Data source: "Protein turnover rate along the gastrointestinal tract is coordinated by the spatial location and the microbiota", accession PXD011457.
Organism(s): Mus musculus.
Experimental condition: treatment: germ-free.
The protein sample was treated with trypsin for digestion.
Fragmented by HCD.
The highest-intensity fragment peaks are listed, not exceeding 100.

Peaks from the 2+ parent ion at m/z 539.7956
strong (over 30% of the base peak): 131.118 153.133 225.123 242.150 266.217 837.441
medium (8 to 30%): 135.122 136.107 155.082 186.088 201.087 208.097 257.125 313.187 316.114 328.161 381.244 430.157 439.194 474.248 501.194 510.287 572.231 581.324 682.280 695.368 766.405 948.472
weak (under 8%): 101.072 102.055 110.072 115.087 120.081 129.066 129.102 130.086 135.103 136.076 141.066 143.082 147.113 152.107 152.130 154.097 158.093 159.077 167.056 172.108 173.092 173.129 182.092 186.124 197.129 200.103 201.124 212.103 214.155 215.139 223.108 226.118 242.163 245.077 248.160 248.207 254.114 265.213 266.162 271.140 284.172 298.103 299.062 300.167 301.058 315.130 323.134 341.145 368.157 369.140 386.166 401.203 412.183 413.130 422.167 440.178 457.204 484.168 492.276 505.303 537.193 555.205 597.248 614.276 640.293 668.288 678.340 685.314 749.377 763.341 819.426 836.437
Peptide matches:
#1 LQAANAEDIK(+6): confident, 99%
Molecular formula: C39[13C]6H77N13O17
Calculated mass: 1077.5762 Da
Mass error: +0.4 ppm
Bond coverage: 8 of 9
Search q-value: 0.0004
Peak labels:
- immonium Q, 101.07
- immonium E, 102.06
- internal AA-CO, 115.09
- y(1)-H2O, 135.12
- y(1)-NH3, 136.11
- internal AA, 143.08
- y(1), 153.13
- internal AN-CO, 158.09
- internal QA-CO, 172.11
- internal AE-CO, 173.09
- internal AN, 186.09
- internal QA, 200.10
- internal AE, 201.09
- a(2), 214.16
- b(2)-NH3, 225.12
- b(2), 242.15
- internal ED, 245.08
- y(2)-H2O, 248.21
- internal AAN, 257.13
- y(2), 266.22
- internal QAA, 271.14
- internal AED-H2O, 298.10
- b(3), 313.19
- internal NAE, 315.13
- internal AED, 316.11
- internal AANA, 328.16
- y(3), 381.24
- internal ANAE, 386.17
- internal NAED, 430.16
- y(9)-H2O^2+, 474.25
- y(4)-H2O, 492.28
- y(4), 510.29
- y(5), 581.32
- y(6)-NH3, 678.34
- y(6), 695.37
- y(7)-NH3, 749.38
- y(7), 766.41
- y(8)-H2O, 819.43
- y(8), 837.44
- y(9)-NH3, 948.47